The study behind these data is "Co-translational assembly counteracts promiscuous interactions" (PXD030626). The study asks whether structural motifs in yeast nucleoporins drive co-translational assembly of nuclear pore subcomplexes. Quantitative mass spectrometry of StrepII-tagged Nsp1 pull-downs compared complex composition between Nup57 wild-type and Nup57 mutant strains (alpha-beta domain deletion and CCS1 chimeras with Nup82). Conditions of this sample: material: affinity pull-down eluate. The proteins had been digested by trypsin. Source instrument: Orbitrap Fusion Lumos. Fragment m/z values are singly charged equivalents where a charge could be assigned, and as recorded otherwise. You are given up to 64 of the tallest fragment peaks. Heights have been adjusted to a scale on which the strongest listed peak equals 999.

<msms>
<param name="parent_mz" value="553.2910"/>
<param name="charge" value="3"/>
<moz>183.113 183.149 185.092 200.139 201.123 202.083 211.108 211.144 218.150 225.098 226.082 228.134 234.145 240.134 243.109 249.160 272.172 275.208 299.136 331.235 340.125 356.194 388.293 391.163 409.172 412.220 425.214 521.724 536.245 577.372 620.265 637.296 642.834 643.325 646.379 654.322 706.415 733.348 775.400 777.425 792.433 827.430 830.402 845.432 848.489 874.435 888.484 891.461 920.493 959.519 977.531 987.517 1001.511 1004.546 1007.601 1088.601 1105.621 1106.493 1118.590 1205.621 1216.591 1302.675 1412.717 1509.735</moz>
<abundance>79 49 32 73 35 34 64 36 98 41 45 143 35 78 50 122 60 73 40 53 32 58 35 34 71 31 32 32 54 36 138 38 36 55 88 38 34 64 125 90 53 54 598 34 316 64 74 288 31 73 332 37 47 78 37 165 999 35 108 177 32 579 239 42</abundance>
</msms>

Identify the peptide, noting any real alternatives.
LNQPSNINMEEIKK (confidence 99%)

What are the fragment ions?
200.139 = a2 | 211.108 = b2-17 | 228.134 = b2 | 275.208 = y2 | 299.136 = int. PSN | 356.194 = b3 | 388.293 = y3 | 412.220 = int. PSNI | 637.296 = b6-17 | 642.834 = y11-18^2 | 643.325 = y11-17^2 | 646.379 = y5 | 654.322 = b6 | 777.425 = y6 | 874.435 = y7-17 | 891.461 = y7 | 987.517 = y8-17 | 1004.546 = y8 | 1118.590 = y9 | 1205.621 = y10 | 1302.675 = y11 | 1412.717 = y12-18

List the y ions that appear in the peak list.
y2, y3, y5, y6, y7, y8, y9, y10 and y11.